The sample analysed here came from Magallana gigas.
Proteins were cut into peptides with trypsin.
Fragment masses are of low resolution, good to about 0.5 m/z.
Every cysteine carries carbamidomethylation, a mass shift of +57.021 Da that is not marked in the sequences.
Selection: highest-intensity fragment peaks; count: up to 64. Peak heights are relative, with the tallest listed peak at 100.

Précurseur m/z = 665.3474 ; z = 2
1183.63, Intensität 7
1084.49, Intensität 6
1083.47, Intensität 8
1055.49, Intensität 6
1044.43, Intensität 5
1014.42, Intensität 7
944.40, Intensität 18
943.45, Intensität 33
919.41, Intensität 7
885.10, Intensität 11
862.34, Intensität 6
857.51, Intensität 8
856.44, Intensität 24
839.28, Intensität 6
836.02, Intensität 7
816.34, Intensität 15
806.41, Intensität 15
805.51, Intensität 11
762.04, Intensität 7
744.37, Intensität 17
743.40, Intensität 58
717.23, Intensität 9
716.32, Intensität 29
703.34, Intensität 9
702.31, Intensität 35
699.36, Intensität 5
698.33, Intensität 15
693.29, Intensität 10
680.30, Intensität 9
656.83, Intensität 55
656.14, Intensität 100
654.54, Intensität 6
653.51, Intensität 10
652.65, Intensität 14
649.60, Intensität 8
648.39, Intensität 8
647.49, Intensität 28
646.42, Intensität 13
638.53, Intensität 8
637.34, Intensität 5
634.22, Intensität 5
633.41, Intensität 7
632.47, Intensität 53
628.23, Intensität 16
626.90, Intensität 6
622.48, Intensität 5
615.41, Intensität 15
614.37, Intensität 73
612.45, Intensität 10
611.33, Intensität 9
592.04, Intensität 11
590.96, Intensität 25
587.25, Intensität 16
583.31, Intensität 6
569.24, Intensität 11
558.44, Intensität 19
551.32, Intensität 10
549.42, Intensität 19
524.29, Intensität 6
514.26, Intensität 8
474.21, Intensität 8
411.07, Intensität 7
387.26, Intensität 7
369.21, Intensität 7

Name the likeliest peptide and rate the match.
VDTASLEPEIQK 99%

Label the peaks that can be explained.
* 369.21 = b4-H2O
* 387.26 = b4
* 474.21 = b5
* 549.42 = y10-H2O++
* 558.44 = y10++
* 569.24 = b6-H2O
* 587.25 = b6
* 614.37 = y5
* 615.41 = y5 iso1
* 656.14 = p-H2O++
* 698.33 = b7-H2O
* 699.36 = b7-H2O iso1
* 716.32 = b7
* 717.23 = b7 iso1
* 743.40 = y6
* 744.37 = y6 iso1
* 856.44 = y7
* 857.51 = y7 iso1
* 943.45 = y8
* 944.40 = y8 iso1
* 1014.42 = y9
* 1055.49 = b10
* 1183.63 = b11

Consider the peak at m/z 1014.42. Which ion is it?
m/z 1014.42 is labelled y9, which refers to the last 9 residues (ASLEPEIQK), charge 1+.

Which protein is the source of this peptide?
Sidoreflexin (CGI_10025051, K1RJ31), residues 299 to 310 (other genes whose proteins hold it: 2).

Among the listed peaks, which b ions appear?
b4, b5, b6, b7, b10 and b11.